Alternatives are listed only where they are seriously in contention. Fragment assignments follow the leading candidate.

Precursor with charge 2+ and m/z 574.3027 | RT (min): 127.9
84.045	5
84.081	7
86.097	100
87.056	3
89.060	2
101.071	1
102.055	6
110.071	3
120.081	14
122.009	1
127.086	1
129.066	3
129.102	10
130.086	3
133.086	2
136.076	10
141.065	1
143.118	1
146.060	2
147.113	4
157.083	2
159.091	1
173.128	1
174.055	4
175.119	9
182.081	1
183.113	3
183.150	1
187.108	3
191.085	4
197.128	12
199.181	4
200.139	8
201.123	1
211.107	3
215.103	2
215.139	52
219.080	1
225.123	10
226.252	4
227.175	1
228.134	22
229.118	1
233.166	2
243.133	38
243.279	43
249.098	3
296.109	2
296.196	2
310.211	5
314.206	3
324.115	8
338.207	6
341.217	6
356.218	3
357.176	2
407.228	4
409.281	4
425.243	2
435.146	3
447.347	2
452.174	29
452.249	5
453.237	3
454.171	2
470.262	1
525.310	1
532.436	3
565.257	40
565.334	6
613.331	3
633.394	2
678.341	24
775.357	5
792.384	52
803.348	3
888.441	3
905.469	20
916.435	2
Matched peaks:
175.119,y1
324.115,y2
452.174,y3
565.257,y4
678.341,y5
792.384,y6
905.469,y7
453.237,y7++
243.133,b2
356.218,b3
470.262,b4
435.146,y3-NH3
775.357,y6-NH3
888.441,y7-NH3
225.123,b2-H2O
338.207,b3-H2O
452.249,b4-H2O
565.334,b5-H2O
102.055,a1
215.139,a2
199.181,int(LI-CO)
200.139,int(IN-CO)
227.175,int(LI)
228.134,int(IN)
341.217,int(LIN)
84.045,immonium E-H2O
86.097,immonium L/I
87.056,immonium N
101.071,immonium Q
Proposed sequence: ELINLIQC[Methylthio]R - almost certain
Mods: methylthio (MMTS) blocking on C8 | Molecular formula: C48H86N14O14S2 | Monoisotopic mass: 1146.5889 Da | Mass error: +1.7 ppm | Intensity explained: 70% | Protein's organism: Homo sapiens | Observed mass: 1146.591 Da | Residues the ladder does not order: E1-L2

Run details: The sample was obtained from Homo sapiens. The study identifies PHF3 as a reader of the phosphorylated RNA polymerase II C-terminal domain and a regulator of transcription and mRNA stability. This dataset maps the PHF3 interactome: FLAG-tagged PHF3 was transiently expressed in HEK293T cells and immunoprecipitated with anti-FLAG beads, with empty-vector immunoprecipitations as controls, across several independent experiments. Sample details: strain: HEK293T; material: cells (anti-FLAG immunoprecipitate); time: 48 h after transfection. Digestion was done with trypsin. For these measurements the instrument was Q Exactive and fragmentation was done by HCD.